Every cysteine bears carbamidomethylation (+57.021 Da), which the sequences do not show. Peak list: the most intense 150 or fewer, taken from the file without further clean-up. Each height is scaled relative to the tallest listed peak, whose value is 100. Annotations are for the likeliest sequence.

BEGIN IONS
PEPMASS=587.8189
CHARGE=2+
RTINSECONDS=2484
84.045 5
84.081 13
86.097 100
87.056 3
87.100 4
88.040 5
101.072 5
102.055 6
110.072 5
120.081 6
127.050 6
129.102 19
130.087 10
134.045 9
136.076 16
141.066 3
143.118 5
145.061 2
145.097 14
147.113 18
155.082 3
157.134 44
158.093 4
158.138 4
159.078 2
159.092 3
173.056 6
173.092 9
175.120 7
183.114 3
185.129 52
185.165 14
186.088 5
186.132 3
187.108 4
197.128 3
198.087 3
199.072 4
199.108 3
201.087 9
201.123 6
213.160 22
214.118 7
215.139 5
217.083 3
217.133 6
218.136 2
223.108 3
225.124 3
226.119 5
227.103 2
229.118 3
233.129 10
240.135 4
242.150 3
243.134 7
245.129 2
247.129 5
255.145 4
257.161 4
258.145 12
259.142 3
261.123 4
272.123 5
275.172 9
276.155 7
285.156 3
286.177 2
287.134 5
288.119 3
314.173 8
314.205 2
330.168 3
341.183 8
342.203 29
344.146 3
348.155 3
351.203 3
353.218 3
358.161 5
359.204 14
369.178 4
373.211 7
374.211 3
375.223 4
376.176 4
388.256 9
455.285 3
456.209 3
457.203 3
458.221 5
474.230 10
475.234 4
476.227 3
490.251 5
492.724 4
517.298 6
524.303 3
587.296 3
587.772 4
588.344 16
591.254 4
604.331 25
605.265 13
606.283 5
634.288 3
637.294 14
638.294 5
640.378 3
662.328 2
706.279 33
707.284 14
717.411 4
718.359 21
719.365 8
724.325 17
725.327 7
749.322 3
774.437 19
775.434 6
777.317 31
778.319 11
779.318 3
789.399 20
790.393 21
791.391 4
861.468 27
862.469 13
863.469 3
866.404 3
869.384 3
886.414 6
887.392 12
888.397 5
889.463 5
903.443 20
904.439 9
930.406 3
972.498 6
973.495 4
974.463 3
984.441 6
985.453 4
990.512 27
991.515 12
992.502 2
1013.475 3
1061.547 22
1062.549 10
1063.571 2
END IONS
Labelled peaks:
147.113  y1 +K
275.172  y2 +Q
388.256  y3 +L
517.298  y4 +E
604.331  y5 +S
717.411  y6 +I
774.437  y7 +G
861.468  y8 +S
990.512  y9 +E
1061.547  y10 +A
185.129  b2 +IA
314.173  b3 +E
458.221  b5 +SG
129.102  y1-18
130.087  y1-17
257.161  y2-18
258.145  y2-17
972.498  y9-18
157.134  a2
286.177  a3
288.119  int(AES)
330.168  int(ISE)
84.045  immonium E-18
84.081  immonium K-17
86.097  immonium L/I
101.072  immonium Q
102.055  immonium E
87.100  immonium L/I M+1
158.138  a2 M+1
186.132  b2 M+1
775.434  y7 M+1
862.469  y8 M+1
863.469  y8 M+2
973.495  y9-18 M+1
991.515  y9 M+1
1062.549  y10 M+1
Call: IAESGISELQK
Confidence in the match: 99%
Other possibilities: none in contention
Mods: none; Formula: C50H87N13O19; Calculated mass: 1173.6241 Da; Precursor mass error: -0.7 ppm; Cleavages seen: 10 of 10; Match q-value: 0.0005; Protein match: Cell division protein FtsZ (ftsZ, A0ABX6EKB3); Position in protein: 149-159; Neutral mass: 1173.623 Da

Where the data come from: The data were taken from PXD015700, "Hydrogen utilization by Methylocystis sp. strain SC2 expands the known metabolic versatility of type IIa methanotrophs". organism=Methylocystis hydrogenophila. Sample conditions: strain: SC2; material: cells. Proteins were subjected to digestion with trypsin. Instrument for these spectra: Q Exactive.